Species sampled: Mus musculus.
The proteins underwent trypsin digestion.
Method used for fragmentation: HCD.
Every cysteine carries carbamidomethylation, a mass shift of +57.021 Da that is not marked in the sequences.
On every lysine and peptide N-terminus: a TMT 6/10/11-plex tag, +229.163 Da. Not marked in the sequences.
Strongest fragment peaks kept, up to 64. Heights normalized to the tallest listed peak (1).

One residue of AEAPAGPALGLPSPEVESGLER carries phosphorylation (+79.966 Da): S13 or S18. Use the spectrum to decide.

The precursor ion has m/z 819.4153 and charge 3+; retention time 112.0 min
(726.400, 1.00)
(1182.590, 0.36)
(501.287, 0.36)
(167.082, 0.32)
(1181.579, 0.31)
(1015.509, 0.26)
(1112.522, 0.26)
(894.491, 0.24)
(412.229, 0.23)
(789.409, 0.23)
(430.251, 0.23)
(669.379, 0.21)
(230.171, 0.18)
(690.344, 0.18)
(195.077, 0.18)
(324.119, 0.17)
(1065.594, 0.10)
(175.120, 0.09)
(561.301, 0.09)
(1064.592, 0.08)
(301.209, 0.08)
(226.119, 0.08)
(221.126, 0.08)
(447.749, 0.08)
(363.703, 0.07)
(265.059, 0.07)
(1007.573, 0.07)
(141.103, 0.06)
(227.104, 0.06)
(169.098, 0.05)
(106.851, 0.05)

The location is S13: AEAPAGPALGLPS(+79.97)PEVESGLER. On the basis of y(6) at 690.344, y(7) at 789.409 and y(9) at 1015.509, the site that fits is S13, not S18.

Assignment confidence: 99%
Assigned peaks: 175.120 y(1), 561.301 y(5), 690.344 y(6), 789.409 y(7), 1015.509 y(9), 301.209 b(1), 430.251 b(2), 501.287 b(3), 669.379 b(5), 726.400 b(6), 894.491 b(8), 1007.573 b(9), 1064.592 b(10), 1181.579 y(11)-H3PO4, 141.103 internal AP-CO, 169.098 internal AP, 226.119 internal PAG, 227.104 internal PE, 265.059 internal PS(+79.97), 230.171 intact tag, 1065.594 b(10) 13C, 1182.590 y(11)-H3PO4 13C